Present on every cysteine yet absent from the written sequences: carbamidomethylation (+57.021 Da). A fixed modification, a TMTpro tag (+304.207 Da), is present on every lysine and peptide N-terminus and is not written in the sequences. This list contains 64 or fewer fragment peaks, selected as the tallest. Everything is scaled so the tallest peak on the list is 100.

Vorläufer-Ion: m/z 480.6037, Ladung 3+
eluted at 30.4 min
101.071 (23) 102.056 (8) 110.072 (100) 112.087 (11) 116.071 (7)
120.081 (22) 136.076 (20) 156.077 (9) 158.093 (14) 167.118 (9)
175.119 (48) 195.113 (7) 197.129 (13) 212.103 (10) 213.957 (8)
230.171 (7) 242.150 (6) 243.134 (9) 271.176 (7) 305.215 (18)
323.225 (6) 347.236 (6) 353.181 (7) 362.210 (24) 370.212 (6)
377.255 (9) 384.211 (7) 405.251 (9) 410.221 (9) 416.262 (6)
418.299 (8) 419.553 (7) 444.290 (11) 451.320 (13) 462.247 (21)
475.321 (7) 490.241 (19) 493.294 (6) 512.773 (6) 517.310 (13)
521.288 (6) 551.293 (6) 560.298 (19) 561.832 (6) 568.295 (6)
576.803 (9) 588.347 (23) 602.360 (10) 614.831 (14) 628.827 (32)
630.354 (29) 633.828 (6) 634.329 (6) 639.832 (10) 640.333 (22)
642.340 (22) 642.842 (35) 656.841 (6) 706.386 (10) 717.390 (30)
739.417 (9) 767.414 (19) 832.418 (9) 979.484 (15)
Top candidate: RFDEATQLR
Confidence in the match: confident
Molecular formula: C56[13C]7H103N17[15N]2O19 | Calculated mass: 1438.7853 Da | Error: +2.7 ppm | Intensity explained: 37% | Cleavages seen: 8 of 8 | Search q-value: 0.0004 | Species: Homo sapiens | Observed mass: 1438.789 Da | Stretches of unproven order: none
Annotation: 175.119 (y1), 717.390 (y6), 362.210 (b3²⁺), 588.347 (y5), 101.071 (Q immonium), 120.081 (F immonium), 462.247 (b5²⁺), 490.241 (y8²⁺), 305.215 (intact tag), 979.484 (y8), 158.093 (y1-NH3), 517.310 (y4), 112.087 (R-NH3 immonium), 706.386 (b3-NH3), 576.803 (b7²⁺), 832.418 (y7), 102.056 (E immonium), 271.176 (y2-NH3), 568.295 (b7-NH3²⁺), 512.773 (b6²⁺), 416.262 (y3)

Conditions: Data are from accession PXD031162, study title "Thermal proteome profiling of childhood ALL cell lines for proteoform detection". Species: Homo sapiens. Protease used: trypsin. The spectra come from Q Exactive HF, and fragmentation was by HCD.